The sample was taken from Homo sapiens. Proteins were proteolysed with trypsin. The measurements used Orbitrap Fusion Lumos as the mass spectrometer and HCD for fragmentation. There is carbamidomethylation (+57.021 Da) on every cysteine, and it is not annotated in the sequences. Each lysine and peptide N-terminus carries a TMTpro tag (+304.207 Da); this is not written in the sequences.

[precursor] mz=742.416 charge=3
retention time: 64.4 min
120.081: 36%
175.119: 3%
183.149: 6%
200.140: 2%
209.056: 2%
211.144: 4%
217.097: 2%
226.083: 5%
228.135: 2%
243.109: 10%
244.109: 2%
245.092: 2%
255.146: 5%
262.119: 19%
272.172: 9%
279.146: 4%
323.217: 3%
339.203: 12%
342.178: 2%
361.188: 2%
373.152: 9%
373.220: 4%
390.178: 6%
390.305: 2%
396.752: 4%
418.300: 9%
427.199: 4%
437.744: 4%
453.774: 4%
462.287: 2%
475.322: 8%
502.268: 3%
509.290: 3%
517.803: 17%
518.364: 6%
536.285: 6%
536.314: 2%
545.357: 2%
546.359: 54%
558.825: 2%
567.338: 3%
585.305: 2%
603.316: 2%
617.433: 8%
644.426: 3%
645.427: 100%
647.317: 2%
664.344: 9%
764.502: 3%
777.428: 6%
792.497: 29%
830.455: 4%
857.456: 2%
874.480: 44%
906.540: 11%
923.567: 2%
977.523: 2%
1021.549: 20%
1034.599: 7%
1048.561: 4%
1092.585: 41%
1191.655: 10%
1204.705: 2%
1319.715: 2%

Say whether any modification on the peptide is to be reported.
Modifications to report: none.

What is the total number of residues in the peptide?
It has 17 residues.

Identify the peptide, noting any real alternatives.
LGAVFNQVAFPLQYTPR (prob. 0.99)

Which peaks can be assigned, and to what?
645.427: b4; 546.359: b3; 874.480: y7; 1092.585: y9; 120.081: imm. F; 792.497: b5; 1021.549: y8; 262.119: internal FN; 339.203: internal PLQ; 906.540: b6; 243.109: internal NQ; 1191.655: y10; 418.300: b1; 272.172: y2; 664.344: y5; 475.322: b2; 617.433: a4; 1034.599: b7; 536.285: y4; 777.428: y6; 390.178: internal FNQ; 183.149: internal PL-CO; 518.364: a3; 255.146: y2-NH3; 437.744: y7 2+; 373.220: y3; 211.144: internal PL; 764.502: a5; 502.268: y8-H2O 2+; 175.119: y1; 603.316: internal PLQYT; 390.305: a1; 857.456: y7-NH3; 342.178: internal NQV; 1204.705: b9; 1319.715: y11; 200.140: internal QV-CO; 361.188: internal VFN; 647.317: y5-NH3; 228.135: internal QV